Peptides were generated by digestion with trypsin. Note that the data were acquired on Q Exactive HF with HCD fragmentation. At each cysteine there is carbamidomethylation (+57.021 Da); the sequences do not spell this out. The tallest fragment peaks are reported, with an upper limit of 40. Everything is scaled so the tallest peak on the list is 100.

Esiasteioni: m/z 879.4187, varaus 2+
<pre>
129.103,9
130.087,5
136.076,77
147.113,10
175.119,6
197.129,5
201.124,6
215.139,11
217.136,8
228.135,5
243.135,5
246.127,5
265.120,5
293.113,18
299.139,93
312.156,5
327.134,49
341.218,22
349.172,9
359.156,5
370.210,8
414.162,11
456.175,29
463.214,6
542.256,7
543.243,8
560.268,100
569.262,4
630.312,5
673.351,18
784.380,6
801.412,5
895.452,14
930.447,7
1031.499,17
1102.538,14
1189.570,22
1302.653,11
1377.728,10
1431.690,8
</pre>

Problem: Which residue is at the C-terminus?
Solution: K, that is, lysine.

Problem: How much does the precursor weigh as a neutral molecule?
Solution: (m/z − 1.00728) × 2 = 1756.823 Da.

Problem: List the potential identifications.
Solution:
* YYELSATEQLPNSDK (0.99)

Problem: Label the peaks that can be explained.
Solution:
y1-H2O: 129.103
y1-NH3: 130.087
immonium Y: 136.076
y1: 147.113
int(LS): 201.124
int(EL-CO): 215.139
int(EL): 243.135
int(YE-CO): 265.120
int(YE): 293.113
a2: 299.139
b2: 327.134
y3: 349.172
int(TEQ): 359.156
int(PNSD): 414.162
b3: 456.175
y4: 463.214
y5-H2O: 542.256
y5-NH3: 543.243
y5: 560.268
b4: 569.262
y6: 673.351
y7-NH3: 784.380
y7: 801.412
y8: 930.447
y9: 1031.499
y10: 1102.538
y11: 1189.570
y12: 1302.653
y13: 1431.690

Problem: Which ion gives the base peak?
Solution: The peak at m/z 560.268 comes from y5, that is, the last 5 residues (PNSDK), charge 1+.

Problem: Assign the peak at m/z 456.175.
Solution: The peak at m/z 456.175 comes from b3, that is, the first 3 residues (YYE), charge 1+.

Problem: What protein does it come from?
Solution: COP9 signalosome complex subunit 4 (csn-4, Q9N359, Caenorhabditis elegans), residues 221 to 235.